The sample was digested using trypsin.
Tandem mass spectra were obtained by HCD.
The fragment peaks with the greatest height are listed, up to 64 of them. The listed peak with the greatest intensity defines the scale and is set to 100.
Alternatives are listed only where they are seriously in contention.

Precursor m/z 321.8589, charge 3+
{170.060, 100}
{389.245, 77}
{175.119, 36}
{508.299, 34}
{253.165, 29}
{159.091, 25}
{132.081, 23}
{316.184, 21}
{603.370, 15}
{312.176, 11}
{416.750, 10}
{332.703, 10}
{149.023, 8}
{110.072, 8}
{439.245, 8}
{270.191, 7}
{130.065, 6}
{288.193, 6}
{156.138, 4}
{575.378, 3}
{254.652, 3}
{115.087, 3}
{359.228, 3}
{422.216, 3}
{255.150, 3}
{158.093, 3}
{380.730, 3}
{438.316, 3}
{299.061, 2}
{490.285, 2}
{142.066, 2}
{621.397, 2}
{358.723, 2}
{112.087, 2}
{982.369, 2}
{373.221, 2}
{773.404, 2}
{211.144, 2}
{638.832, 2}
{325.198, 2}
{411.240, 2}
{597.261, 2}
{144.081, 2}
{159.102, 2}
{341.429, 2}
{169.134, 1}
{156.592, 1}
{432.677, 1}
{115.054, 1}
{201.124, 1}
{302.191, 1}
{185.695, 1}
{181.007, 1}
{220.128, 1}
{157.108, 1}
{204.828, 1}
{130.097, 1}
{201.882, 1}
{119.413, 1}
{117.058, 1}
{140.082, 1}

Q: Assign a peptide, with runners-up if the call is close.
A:
* WLRPVHR [very high, 99%]

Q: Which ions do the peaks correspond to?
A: 110.072 [H immonium], 112.087 [R-NH3 immonium], 156.592 [y2 2+], 157.108 [y1-H2O], 158.093 [y1-NH3], 159.091 [W immonium], 175.119 [y1], 220.128 [b3-NH3 2+], 254.652 [y4 2+], 270.191 [LR internal], 312.176 [y2], 316.184 [p-NH3 3+], 332.703 [y5 2+], 380.730 [y6-NH3 2+], 389.245 [y6 2+], 411.240 [y3], 439.245 [b3-NH3], 490.285 [y4-H2O], 508.299 [y4]